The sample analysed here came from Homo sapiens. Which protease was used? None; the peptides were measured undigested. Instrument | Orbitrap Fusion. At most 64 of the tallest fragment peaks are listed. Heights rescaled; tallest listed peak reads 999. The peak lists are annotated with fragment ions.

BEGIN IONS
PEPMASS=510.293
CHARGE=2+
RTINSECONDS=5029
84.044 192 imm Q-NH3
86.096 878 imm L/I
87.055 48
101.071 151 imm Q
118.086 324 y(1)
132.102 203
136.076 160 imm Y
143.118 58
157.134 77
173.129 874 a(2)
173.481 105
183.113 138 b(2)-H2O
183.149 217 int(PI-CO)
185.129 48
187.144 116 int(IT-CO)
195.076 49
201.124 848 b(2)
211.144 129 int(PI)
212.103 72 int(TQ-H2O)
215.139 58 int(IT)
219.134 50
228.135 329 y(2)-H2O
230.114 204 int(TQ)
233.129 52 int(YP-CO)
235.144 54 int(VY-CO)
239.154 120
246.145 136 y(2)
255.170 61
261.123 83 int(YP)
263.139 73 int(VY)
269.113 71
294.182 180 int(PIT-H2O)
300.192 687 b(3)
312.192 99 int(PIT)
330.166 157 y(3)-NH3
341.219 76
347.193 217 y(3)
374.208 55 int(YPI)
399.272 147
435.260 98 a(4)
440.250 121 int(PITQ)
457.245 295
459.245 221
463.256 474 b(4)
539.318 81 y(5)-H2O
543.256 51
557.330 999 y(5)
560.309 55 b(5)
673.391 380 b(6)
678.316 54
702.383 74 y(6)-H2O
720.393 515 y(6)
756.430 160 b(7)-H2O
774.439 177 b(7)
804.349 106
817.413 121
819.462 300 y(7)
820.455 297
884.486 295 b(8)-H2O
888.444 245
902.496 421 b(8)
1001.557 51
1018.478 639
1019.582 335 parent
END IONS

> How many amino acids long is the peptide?
9 amino acid residues.

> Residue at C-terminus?
Valine, V.

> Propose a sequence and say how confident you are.
SLVYPITQV
Match confidence: secure, 99%

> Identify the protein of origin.
Zinc finger protein basonuclin-1 (BNC1, Q01954), residues 829 to 837.